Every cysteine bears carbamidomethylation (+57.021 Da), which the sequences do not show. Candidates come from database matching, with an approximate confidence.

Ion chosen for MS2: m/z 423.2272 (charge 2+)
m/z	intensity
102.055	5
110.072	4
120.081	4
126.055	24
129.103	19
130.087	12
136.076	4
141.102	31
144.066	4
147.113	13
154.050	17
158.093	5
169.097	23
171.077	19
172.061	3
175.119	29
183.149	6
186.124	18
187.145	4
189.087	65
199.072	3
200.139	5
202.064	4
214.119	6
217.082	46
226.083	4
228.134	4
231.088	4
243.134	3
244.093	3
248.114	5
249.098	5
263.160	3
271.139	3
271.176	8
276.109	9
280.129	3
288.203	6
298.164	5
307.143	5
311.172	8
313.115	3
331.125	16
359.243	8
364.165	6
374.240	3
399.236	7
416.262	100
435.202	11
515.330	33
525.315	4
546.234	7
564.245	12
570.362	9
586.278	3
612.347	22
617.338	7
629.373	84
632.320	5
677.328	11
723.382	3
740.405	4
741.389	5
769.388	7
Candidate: SENVGALR (99%)
PTMs: none | Formula: C34H60N12O13 | Precursor error: -0.5 ppm | Share of listed intensity explained: 59% | Bond coverage: 6 of 7 | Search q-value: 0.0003 | Protein: Exopolyphosphatase (CD630_34910, Q180Z0) | Residues: 154-161 | Protein's organism: Clostridioides difficile | Order not fixed by the main ion series: S1-E2
Peak assignments: 175.119 = y_1; 288.203 = y_2; 359.243 = y_3; 416.262 = y_4; 515.330 = y_5; 629.373 = y_6; 217.082 = b_2; 331.125 = b_3; 158.093 = y_1-NH3; 271.176 = y_2-NH3; 399.236 = y_4-NH3; 612.347 = y_6-NH3; 740.405 = y_7-H2O; 741.389 = y_7-NH3; 199.072 = b_2-H2O; 313.115 = b_3-H2O; 189.087 = a_2; 186.124 = int NV-CO; 214.119 = int NV; 226.083 = int EN-H2O; 228.134 = int VGA; 244.093 = int EN; 271.139 = int NVG; 102.055 = immonium E

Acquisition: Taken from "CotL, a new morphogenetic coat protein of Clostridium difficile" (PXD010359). Sample species: Clostridioides difficile 630. The sample: strain: 630; material: spores; extract: total spore proteins, urea 8 M. The digestion used trypsin. Run on Q Exactive HF, fragmented with HCD.